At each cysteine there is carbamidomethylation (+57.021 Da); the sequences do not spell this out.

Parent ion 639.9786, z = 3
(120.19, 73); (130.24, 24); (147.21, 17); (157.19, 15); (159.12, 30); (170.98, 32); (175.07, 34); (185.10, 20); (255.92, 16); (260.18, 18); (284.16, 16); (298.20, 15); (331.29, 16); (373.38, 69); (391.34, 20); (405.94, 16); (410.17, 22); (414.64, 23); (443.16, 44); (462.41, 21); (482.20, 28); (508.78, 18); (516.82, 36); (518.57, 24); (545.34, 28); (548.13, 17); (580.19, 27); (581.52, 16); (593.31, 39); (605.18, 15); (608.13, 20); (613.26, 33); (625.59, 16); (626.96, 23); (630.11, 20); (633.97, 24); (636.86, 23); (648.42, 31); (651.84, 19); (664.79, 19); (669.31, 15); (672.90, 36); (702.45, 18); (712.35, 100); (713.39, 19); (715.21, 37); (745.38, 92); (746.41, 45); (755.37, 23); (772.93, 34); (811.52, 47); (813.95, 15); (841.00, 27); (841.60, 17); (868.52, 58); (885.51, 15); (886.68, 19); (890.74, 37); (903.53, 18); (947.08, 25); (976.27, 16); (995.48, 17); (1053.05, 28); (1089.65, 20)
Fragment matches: 147.21 is y1; 260.18 is y2; 391.34 is y3; 462.41 is y4; 648.42 is y6; 745.38 is y7; 903.53 is y9; 159.12 is b1; 482.20 is b4; 613.26 is b5; 712.35 is b6; 811.52 is b7; 868.52 is b8; 886.68 is b17++; 885.51 is y9-H2O; 545.34 is y11-H2O++; 626.96 is b12-H2O++; 755.37 is b15-H2O++; 373.38 is y7++ or y3-H2O; 120.19 is immonium F; 713.39 is b6 isotope; 746.41 is y7 isotope
Candidates:
1. (+43.01)-DVSHMVVGFGTPGEAMLK, favoured
Neutral mass: 1916.914 Da

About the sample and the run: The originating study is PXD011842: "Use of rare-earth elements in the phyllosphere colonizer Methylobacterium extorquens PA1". The origin of the sample is Methylorubrum extorquens PA1. The sample: strain: PA1; material: bacterial cells. Proteins were cut into peptides with trypsin. Data were collected with HCD fragmentation on Orbitrap Fusion. Fragment m/z values are accurate only to about 0.5.